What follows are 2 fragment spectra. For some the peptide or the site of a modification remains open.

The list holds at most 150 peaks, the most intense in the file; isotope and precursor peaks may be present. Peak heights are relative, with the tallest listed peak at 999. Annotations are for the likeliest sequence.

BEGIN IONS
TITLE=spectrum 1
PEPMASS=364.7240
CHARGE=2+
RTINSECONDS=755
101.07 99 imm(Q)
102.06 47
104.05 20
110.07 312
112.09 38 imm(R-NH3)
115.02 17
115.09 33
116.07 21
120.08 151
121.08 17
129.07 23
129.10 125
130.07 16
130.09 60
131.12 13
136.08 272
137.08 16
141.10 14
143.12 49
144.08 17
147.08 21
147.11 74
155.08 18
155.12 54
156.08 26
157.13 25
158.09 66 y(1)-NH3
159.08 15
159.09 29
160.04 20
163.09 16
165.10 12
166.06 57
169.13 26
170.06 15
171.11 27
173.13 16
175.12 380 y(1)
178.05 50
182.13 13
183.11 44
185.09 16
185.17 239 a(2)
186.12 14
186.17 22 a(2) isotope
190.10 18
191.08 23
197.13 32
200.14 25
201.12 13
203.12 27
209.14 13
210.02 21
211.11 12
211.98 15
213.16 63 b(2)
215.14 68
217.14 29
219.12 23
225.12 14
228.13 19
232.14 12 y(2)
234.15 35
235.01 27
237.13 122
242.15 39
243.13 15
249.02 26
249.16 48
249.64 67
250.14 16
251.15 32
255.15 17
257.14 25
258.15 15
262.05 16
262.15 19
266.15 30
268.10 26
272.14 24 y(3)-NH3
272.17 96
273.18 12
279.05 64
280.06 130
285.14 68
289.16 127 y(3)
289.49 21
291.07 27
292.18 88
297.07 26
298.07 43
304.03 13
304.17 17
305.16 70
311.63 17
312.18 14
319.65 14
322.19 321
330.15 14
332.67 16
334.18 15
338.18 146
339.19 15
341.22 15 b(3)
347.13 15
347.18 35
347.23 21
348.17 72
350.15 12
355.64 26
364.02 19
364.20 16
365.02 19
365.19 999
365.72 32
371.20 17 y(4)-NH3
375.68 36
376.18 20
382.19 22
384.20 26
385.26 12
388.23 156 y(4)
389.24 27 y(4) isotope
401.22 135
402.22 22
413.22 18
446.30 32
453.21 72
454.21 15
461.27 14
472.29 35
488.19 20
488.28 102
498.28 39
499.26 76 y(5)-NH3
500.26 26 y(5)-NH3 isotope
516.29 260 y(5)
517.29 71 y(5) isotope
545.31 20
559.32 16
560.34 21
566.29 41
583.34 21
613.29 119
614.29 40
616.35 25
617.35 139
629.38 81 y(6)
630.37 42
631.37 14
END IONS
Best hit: VLQVGGR - confident, 98%
PTMs: none; Calculated mass: 727.4341 Da; Protein: eEF1A lysine and N-terminal methyltransferase (METTL13, Q8N6R0); Protein's organism: Homo sapiens; Neutral mass: 727.433 Da

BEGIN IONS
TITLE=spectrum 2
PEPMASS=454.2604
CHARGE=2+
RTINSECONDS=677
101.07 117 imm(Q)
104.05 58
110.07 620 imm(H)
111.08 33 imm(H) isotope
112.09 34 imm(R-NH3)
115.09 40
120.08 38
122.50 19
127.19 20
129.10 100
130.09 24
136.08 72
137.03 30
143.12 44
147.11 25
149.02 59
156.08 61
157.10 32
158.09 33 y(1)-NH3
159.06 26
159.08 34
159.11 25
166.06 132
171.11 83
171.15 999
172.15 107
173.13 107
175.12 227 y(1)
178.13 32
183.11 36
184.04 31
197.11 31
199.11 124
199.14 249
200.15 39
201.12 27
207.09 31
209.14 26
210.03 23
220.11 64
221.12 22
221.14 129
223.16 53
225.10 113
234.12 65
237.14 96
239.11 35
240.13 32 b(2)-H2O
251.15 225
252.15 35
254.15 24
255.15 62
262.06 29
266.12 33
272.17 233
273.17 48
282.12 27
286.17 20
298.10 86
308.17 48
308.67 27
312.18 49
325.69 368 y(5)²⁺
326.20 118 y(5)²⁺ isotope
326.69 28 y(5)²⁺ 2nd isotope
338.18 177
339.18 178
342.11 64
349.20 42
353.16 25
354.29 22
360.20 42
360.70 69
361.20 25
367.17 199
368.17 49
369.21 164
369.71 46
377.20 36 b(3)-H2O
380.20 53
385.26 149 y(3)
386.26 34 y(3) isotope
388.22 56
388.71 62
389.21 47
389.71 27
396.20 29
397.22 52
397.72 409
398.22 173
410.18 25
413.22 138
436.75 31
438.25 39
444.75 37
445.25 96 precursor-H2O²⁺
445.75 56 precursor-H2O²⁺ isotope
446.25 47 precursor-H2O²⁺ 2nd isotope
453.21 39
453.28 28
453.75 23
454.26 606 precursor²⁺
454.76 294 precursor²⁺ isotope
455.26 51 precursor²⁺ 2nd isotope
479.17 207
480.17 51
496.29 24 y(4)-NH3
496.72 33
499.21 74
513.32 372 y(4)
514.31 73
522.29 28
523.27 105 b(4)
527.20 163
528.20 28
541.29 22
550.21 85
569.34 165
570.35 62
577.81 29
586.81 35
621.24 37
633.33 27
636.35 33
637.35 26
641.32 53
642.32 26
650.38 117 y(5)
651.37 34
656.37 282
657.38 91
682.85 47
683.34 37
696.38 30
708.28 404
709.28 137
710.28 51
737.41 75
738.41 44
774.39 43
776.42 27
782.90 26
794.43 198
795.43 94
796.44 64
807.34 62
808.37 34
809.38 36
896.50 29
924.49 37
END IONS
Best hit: KEHQPLR - possible, 55%; KEHQLPR - unlikely, 30%
The order of two neighbouring residues is in doubt.
Neutral mass: 906.506 Da

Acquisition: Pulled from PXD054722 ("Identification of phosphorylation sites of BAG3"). The biological material was derived from Homo sapiens. Experimental condition: strain: HEK293; material: cells; genotype: BAG3-FLAG + CaMKIIδ(D-S)-Myc overexpression; extract: anti-FLAG immunoprecipitate, BAG3 gel band, trypsin digest. The digest was prepared with trypsin. Fragment spectra were generated by HCD and measured on Q Exactive.